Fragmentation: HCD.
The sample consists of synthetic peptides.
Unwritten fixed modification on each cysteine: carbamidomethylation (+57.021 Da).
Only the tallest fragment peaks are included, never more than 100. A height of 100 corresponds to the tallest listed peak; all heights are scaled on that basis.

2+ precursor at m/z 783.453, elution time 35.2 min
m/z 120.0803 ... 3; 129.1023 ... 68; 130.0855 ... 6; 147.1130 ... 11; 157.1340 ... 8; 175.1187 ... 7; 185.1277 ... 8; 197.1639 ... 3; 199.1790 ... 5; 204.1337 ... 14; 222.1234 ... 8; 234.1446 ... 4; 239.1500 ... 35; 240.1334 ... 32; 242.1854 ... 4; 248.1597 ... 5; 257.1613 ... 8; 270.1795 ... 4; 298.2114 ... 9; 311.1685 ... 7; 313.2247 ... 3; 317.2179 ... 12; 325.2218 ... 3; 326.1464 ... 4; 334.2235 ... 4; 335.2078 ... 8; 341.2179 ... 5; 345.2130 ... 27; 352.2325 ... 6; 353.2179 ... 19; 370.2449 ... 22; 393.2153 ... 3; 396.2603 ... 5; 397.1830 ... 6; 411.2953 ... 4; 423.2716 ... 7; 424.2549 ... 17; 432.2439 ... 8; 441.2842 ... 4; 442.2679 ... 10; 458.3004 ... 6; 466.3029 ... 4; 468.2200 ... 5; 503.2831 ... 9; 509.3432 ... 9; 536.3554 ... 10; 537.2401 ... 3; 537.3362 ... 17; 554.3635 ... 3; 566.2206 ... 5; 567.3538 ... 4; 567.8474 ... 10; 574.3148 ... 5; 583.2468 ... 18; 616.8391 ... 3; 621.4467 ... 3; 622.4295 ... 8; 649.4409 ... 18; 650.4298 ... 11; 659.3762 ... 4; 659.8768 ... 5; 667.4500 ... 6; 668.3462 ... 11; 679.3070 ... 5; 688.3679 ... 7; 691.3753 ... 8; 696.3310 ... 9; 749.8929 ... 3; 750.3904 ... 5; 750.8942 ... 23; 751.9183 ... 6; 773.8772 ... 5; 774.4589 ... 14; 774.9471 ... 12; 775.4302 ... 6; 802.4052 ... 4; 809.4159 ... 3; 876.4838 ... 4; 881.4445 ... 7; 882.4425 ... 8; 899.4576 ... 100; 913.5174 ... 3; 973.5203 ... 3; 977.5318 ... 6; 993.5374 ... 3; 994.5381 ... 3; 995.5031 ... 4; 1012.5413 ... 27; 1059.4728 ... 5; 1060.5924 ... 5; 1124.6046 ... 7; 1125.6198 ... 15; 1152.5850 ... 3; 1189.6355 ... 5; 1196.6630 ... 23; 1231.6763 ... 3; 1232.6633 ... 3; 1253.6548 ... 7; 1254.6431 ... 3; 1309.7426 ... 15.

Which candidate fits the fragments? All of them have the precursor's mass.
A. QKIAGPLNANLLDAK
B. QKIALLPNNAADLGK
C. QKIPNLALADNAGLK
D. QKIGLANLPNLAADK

Candidate B.

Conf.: near certain, 99%
Annotated peaks: y1 147.1130, y2 204.1337, y3 317.2179, y4 432.2439, y5 503.2831, y6 574.3148, y7 688.3679, y8 802.4052, y9 899.4576, y10 1012.5413, y11 1125.6198, y12 1196.6630, y13 1309.7426, b2 257.1613, b3 370.2449, b4 441.2842, b5 554.3635, b6 667.4500, y1-H2O 129.1023, y1-NH3 130.0855, y9-H2O 881.4445, y9-NH3 882.4425, y10-H2O 994.5381, y10-NH3 995.5031, b2-H2O 239.1500, b2-NH3 240.1334, b3-H2O 352.2325, b3-NH3 353.2179, b4-H2O 423.2716, b4-NH3 424.2549, b5-H2O 536.3554, b5-NH3 537.3362, b6-H2O 649.4409, b6-NH3 650.4298, b12-H2O 1231.6763, b12-NH3 1232.6633, b12-NH3^2 616.8391, p-H2O^2 774.4589, p-NH3^2 774.9471, internal IA-CO 157.1340, internal IA 185.1277, internal KI 242.1854, internal IAL 298.2114, internal KIA 313.2247, internal PNN 326.1464, internal PNNA 397.1830, internal IALL 411.2953, internal PNNAA 468.2200, internal PNNAAD 583.2468